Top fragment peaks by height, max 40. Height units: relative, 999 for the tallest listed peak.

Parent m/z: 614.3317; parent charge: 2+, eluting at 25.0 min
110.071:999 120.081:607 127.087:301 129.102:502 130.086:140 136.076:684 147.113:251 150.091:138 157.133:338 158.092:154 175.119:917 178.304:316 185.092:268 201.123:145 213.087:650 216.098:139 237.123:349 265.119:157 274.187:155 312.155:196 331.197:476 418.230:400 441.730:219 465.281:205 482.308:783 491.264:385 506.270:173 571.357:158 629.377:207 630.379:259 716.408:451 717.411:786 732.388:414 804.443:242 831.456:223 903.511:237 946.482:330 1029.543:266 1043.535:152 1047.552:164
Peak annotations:
y1-H2O	129.10
y1-NH3	130.09
y1	147.11
a2	157.13
y3	331.20
y4	418.23
y7	732.39
y8	831.46
y9	946.48
y10	1043.54
Interpretation: ALPDVSQVSPSK
Posterior probability: 99%
Elemental formula: C53H90N14O19 | Error: -1.5 ppm | Intensity explained: 23% | Bond coverage: 7 of 11 | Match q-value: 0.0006 | Source protein: Allantoate amidinohydrolase (O3P69_005673, A0AAW0U817) | Position in protein: 204-215 | Organism: Scylla paramamosain | Precursor neutral mass: 1226.649 Da | Residues whose order the peaks leave open: A1-L2, S6-V8, P10-S11

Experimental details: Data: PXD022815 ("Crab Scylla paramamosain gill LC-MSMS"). The sample was sourced from Scylla paramamosain. Protein cleavage by trypsin. Note that the data were acquired on Orbitrap Fusion Lumos with HCD fragmentation.